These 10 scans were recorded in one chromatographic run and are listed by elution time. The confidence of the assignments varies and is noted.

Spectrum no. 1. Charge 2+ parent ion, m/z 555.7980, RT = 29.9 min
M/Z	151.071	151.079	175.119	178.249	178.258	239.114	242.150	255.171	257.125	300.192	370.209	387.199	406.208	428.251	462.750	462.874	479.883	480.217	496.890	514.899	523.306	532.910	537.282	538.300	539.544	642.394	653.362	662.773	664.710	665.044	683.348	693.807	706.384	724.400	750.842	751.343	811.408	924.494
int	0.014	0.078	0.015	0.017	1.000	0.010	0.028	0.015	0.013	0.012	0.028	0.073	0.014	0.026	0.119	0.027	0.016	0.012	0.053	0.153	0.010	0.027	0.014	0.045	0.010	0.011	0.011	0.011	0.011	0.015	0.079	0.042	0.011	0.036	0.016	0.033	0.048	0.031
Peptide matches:
1. SVIQQPAPDR: firm, 99%
Intensity explained: 26% | Protein: Zinc finger and SCAN domain-containing protein 18 (ZSCAN18, Q8TBC5) | Order not shown by the fragments: S1-V2, Q5-P6, P8-D9
Marked peaks: 175.119 = y1+ | 300.192 = b3+ | 370.209 = IQQ internal | 387.199 = y3+ | 406.208 = y7++ | 428.251 = b4+ | 462.750 = y8++ | 537.282 = y5-H2O+ | 538.300 = b5-H2O+ | 653.362 = b6+ | 683.348 = y6+ | 706.384 = b7-H2O+ | 724.400 = b7+ | 811.408 = y7+ | 924.494 = y8+

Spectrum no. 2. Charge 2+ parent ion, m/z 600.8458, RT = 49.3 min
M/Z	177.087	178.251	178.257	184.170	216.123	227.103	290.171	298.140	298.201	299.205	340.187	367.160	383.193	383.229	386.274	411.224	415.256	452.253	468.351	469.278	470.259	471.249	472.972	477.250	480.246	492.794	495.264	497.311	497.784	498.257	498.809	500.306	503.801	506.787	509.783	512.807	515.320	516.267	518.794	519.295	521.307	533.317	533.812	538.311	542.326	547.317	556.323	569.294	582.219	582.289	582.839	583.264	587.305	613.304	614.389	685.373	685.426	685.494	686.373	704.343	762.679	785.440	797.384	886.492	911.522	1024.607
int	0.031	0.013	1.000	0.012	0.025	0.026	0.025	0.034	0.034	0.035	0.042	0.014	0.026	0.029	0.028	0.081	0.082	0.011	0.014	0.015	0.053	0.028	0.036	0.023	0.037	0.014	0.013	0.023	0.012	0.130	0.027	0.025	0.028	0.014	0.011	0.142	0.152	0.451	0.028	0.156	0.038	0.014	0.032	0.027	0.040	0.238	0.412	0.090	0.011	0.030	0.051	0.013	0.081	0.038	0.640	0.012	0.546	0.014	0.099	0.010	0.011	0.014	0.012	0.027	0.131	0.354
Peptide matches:
1. KSVTVVAPELSA: firm, 99%
Intensity explained: 64% | Protein: Protein 4.2 (EPB42, P16452) | Order not shown by the fragments: K1-V3, P8-E9
Marked peaks: 177.087 = y2+ | 227.103 = PE internal | 290.171 = y3+ | 298.140 = APE internal | 340.187 = PEL internal | 383.229 = b8-NH3++ | 411.224 = APEL internal | 497.311 = b5-H2O+ | 498.257 = y5-H2O+ | 503.801 = b10-H2O++ | 512.807 = b10++ | 515.320 = b5+ | 516.267 = y5+ | 547.317 = b11-H2O++ | 556.323 = b11++ | 569.294 = y6-H2O+ | 587.305 = y6+ | 614.389 = b6+ | 685.426 = b7+ | 686.373 = y7+ | 785.440 = y8+ | 886.492 = y9+ | 911.522 = b9+ | 1024.607 = b10+

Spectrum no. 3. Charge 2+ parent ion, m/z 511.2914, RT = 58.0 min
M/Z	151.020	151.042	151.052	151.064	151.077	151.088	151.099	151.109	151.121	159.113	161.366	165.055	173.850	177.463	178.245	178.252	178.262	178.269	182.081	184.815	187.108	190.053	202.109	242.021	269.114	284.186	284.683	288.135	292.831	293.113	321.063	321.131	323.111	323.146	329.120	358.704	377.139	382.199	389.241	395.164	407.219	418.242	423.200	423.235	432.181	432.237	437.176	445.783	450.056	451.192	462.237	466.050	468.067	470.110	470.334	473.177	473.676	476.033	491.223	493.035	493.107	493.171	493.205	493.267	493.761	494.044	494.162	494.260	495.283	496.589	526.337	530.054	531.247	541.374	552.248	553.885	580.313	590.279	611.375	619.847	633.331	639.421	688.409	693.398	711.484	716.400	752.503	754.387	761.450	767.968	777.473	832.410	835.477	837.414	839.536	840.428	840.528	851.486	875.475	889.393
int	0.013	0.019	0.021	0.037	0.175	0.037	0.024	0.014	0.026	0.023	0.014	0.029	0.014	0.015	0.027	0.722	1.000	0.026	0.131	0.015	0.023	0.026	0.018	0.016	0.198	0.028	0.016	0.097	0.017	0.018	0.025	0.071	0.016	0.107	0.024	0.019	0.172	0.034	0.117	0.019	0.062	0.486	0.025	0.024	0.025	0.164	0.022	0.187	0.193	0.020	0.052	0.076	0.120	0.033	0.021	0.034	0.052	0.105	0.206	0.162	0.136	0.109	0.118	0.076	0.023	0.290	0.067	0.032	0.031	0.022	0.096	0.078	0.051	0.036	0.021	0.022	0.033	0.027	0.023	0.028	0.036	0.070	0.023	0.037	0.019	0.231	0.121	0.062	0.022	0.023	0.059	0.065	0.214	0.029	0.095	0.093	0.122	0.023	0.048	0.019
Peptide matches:
1. SVFM[Oxidation]APILK: good, 90%
Intensity explained: 11% | Protein: Electrogenic sodium bicarbonate cotransporter 1 (SLC4A4, Q9Y6R1) | Order not shown by the fragments: S1-V2, P6-L8
Marked peaks: 159.113 = a2+ | 187.108 = b2+ | 418.242 = y7++ | 470.334 = y4+ | 541.374 = y5+ | 552.248 = b5+ | 688.409 = y6+ | 835.477 = y7+ | 875.475 = b8+

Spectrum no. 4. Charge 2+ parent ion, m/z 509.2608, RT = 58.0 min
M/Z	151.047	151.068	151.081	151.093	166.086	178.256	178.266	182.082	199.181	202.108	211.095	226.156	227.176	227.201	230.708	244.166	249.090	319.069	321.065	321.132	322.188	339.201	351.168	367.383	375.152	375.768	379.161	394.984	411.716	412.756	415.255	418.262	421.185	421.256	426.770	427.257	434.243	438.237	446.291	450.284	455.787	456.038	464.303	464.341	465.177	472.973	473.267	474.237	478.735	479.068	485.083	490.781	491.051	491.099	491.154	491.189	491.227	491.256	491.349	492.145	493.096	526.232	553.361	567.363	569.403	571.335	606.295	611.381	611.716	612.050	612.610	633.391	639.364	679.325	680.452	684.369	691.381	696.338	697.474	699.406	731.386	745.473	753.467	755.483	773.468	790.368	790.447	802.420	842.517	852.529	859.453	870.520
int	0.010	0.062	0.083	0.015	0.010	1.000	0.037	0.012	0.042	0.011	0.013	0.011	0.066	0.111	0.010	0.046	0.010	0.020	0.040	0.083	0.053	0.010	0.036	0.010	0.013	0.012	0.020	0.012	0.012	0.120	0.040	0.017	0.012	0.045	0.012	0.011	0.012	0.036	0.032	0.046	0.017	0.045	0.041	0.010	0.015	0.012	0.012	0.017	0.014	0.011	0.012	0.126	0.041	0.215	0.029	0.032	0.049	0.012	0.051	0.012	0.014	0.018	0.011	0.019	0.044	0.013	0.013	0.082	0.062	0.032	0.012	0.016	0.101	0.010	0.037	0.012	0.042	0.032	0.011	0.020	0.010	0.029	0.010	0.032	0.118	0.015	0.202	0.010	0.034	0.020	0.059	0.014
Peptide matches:
1. ASGYFAVFR: good, 90%
Intensity explained: 9% | Protein: Transmembrane protein 131 (TMEM131, Q92545) | Order not shown by the fragments: A1-S2, F8-R9
Marked peaks: 322.188 = y2+ | 351.168 = a4+ | 379.161 = b4+ | 421.256 = y3+ | 526.232 = b5+ | 639.364 = y5+ | 696.338 = b7+ | 802.420 = y6+ | 859.453 = y7+

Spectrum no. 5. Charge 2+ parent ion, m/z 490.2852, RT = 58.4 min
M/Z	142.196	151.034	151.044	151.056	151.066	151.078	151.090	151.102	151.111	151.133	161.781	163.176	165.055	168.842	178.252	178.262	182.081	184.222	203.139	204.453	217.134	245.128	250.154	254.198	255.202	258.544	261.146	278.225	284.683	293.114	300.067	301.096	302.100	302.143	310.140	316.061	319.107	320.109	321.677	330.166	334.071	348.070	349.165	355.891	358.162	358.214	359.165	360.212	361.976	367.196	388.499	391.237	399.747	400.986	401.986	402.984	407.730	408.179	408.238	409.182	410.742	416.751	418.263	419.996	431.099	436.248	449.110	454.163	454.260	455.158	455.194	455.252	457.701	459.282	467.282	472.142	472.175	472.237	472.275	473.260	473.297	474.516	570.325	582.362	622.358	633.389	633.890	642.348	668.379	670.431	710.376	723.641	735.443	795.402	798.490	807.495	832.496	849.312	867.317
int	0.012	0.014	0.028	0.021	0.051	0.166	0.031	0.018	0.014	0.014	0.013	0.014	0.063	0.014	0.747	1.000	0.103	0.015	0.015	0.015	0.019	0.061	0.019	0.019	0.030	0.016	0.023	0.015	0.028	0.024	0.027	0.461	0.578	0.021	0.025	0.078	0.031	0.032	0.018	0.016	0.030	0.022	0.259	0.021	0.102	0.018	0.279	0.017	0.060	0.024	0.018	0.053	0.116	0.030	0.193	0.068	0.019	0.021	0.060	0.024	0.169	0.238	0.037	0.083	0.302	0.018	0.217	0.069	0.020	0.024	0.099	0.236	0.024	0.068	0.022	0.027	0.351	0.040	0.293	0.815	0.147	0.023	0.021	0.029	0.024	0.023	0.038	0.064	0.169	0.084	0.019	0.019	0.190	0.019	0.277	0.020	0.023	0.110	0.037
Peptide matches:
1. FPLKALQY: good, 90%
Intensity explained: 13% | Protein: Phospholipid-transporting ATPase IA (ATP8A1, Q9Y2Q0) | Order not shown by the fragments: K4-L6
Marked peaks: 182.081 = y1+ | 217.134 = a2+ | 245.128 = b2+ | 293.114 = y2-NH3+ | 310.140 = y2+ | 358.214 = b3+ | 391.237 = b7-NH3++ | 399.747 = b7++ | 408.238 = y7-NH3++ | 416.751 = y7++ | 622.358 = y5+ | 670.431 = b6+ | 735.443 = y6+ | 798.490 = b7+ | 832.496 = y7+

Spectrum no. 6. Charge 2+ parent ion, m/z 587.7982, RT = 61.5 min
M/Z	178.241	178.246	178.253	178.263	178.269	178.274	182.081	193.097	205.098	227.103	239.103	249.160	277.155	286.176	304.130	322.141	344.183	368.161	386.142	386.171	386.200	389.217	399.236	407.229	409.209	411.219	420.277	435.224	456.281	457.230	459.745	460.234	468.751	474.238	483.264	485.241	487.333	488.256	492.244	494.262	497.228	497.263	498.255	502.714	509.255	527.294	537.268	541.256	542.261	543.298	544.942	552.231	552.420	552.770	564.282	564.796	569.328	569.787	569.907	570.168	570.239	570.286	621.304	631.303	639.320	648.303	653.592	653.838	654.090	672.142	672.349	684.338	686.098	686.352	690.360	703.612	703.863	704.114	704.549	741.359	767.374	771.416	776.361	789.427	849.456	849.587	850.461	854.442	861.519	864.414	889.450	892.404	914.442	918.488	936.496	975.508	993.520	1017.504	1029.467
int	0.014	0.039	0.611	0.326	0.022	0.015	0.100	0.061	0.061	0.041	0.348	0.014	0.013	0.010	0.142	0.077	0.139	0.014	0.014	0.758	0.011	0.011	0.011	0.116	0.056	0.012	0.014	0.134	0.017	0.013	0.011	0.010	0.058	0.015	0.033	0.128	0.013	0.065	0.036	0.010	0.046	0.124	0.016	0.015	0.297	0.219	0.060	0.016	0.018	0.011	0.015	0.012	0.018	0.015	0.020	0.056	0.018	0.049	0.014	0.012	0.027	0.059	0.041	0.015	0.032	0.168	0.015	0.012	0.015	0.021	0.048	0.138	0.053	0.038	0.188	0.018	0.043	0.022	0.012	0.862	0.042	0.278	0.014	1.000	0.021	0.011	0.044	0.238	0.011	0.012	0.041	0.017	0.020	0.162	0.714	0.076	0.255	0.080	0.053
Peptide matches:
1. ERLQYVFGY: firm, 99%
Intensity explained: 51% | Protein: Non-structural maintenance of chromosomes element 3 homolog (NSMCE3, Q96MG7) | Order not shown by the fragments: E1-R2
Marked peaks: 182.081 = y1+ | 205.098 = FG internal | 239.103 = y2+ | 368.161 = y3-H2O+ | 386.171 = y3+ | 399.236 = b3+ | 459.745 = b7-H2O++ | 460.234 = b7-NH3++ | 468.751 = b7++ | 485.241 = y4+ | 488.256 = b8-H2O++ | 497.263 = b8++ | 527.294 = b4+ | 648.303 = y5+ | 672.349 = b5-H2O+ | 690.360 = b5+ | 771.416 = b6-H2O+ | 776.361 = y6+ | 789.427 = b6+ | 889.450 = y7+ | 918.488 = b7-H2O+ | 936.496 = b7+ | 975.508 = b8-H2O+ | 993.520 = b8+

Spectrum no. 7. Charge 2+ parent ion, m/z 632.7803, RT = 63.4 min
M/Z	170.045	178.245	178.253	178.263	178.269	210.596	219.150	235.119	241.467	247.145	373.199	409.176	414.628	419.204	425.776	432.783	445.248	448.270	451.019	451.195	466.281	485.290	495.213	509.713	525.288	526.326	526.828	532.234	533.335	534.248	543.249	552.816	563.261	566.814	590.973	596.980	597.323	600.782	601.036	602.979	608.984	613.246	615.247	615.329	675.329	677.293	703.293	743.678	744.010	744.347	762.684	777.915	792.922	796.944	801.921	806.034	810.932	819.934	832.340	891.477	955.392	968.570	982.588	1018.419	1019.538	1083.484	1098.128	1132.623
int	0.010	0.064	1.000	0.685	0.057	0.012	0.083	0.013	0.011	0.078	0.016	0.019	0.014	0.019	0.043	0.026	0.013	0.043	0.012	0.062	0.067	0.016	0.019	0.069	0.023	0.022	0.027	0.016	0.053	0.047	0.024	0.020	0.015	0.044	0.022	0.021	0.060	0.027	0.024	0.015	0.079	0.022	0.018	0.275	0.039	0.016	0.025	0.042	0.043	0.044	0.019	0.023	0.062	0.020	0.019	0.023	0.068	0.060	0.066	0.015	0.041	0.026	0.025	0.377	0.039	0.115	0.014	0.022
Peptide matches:
1. FVWEDYDKY: firm, 99%
Intensity explained: 19% | Protein: Anoctamin-10 (ANO10, Q9NW15) | Order not shown by the fragments: F1-V2, Y6-D7
Marked peaks: 219.150 = a2+ | 247.145 = b2+ | 509.713 = y7++ | 677.293 = b5+ | 703.293 = y5+ | 832.340 = y6+ | 955.392 = b7+ | 1018.419 = y7+ | 1083.484 = b8+

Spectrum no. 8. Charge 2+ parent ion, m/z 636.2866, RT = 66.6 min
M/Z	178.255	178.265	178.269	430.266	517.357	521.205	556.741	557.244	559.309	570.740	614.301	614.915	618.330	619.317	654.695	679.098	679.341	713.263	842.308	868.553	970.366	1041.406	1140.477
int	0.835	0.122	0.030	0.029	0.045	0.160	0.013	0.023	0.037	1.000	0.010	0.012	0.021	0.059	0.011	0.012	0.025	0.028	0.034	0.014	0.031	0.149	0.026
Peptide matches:
1. M[Oxidation]FMESAEQAVL: tentative, 60%
2. MFM[Oxidation]ESAEQAVL: speculative, 30%
Protein: Drebrin (DBN1, Q16643)
Marked peaks (first sequence): 430.266 = y4+ | 559.309 = y5+ | 713.263 = b6+ | 842.308 = b7+ | 970.366 = b8+ | 1041.406 = b9+ | 1140.477 = b10+

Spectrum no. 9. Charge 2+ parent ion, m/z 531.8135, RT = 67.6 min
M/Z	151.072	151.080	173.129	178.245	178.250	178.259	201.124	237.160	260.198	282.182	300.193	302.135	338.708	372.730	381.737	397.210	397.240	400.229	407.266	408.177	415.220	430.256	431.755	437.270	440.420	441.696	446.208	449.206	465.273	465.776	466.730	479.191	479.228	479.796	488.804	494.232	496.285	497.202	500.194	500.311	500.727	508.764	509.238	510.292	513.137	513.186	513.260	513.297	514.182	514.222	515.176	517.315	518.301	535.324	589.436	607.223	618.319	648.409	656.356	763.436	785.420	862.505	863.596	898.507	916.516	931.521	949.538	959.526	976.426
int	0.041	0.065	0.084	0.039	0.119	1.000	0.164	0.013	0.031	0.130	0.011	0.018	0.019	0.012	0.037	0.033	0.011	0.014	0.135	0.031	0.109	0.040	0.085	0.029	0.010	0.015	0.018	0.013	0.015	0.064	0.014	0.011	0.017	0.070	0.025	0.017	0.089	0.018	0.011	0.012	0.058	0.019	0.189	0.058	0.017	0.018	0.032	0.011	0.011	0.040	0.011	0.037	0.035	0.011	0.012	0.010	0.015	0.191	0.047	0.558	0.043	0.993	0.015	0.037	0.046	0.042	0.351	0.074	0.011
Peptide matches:
1. ISVDAAVKFI: firm, 99%
Intensity explained: 51% | Protein: Cilia- and flagella-associated protein 54 (CFAP54, Q96N23) | Order not shown by the fragments: A5-V7, K8-F9
Marked peaks: 173.129 = a2+ | 201.124 = b2+ | 282.182 = b3-H2O+ | 300.193 = b3+ | 302.135 = SVD internal | 397.210 = b4-H2O+ | 407.266 = y3+ | 415.220 = b4+ | 431.755 = y8++ | 648.409 = y6+ | 763.436 = y7+ | 862.505 = y8+ | 931.521 = b9+ | 949.538 = y9+

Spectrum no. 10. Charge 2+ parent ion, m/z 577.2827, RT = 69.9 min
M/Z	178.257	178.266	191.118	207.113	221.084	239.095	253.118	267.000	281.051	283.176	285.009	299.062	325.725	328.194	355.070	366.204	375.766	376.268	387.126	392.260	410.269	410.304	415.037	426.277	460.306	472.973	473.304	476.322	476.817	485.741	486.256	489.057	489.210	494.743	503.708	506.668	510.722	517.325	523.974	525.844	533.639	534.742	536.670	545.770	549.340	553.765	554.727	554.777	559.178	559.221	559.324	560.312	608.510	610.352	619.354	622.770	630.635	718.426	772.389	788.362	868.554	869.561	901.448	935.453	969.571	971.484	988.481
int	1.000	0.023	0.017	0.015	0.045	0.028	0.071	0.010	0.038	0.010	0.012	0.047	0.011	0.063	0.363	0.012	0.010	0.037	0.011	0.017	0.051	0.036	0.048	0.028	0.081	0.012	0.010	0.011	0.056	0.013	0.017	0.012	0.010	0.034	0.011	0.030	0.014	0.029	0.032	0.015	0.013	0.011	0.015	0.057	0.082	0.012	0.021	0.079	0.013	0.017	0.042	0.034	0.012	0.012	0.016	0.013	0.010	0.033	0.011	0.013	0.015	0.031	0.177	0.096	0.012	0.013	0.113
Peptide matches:
1. FAYKDYLSF: firm, 99%
Intensity explained: 17% | Protein: DnaJ homolog subfamily C member 16 (DNAJC16, Q9Y2G8) | Order not shown by the fragments: F1-A2, K4-Y6
Marked peaks: 191.118 = a2+ | 253.118 = y2+ | 366.204 = y3+ | 485.741 = b8-H2O++ | 494.743 = b8++ | 772.389 = y6+ | 788.362 = b6+ | 901.448 = b7+ | 935.453 = y7+ | 988.481 = b8+

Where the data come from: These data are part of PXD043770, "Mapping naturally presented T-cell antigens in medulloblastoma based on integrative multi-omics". Origin (species): Homo sapiens. Recorded for this sample: material: brain tumor tissue; clinical group: medulloblastoma; extract: HLA class I immunoprecipitation (W6/32). The spectra come from peptides that were not subjected to protease digestion. Mass spectrometer: Orbitrap Fusion Lumos. Fragmentation method: CID.